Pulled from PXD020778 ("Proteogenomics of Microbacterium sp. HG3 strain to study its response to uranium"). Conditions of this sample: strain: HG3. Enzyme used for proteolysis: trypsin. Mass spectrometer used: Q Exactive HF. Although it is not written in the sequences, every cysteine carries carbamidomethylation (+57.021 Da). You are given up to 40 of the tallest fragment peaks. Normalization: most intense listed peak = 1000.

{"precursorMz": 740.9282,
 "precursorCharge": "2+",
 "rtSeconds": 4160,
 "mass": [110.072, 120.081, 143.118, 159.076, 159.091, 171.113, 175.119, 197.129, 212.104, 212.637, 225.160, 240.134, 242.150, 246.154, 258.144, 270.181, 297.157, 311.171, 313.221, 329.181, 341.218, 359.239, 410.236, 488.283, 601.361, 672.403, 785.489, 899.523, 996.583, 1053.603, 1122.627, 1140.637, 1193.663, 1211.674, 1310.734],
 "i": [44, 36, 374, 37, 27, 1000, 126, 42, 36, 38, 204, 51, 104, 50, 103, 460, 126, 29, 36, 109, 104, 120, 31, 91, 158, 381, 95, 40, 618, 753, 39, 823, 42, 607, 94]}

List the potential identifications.
VAVASGPNLALEIAR
Confidence: confident, 99%
Alternatives: none found

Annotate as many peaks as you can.
b2 = 171.11; y11 = 1140.64; y10 = 1053.60; y9 = 996.58; y12 = 1211.67; b3 = 270.18; y6 = 672.40; a2 = 143.12; y5 = 601.36; y1 = 175.12; y3 = 359.24; AVAS internal = 329.18; AVA internal = 242.15; b4 = 341.22; VAS internal = 258.14; y7 = 785.49; y13 = 1310.73; y4 = 488.28; VAS-H2O internal = 240.13; y2 = 246.15; y12-H2O = 1193.66; y8 = 899.52; AS internal = 159.08; PN internal = 212.10; a4 = 313.22; b5-H2O = 410.24

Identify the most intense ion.
m/z 171.113 represents b2, namely the first 2 residues (VA), charge 1+.

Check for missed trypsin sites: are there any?
None.

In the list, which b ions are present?
b2, b3 and b4.

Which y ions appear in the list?
y1, y2, y3, y4, y5, y6, y7, y8, y9, y10, y11, y12 and y13.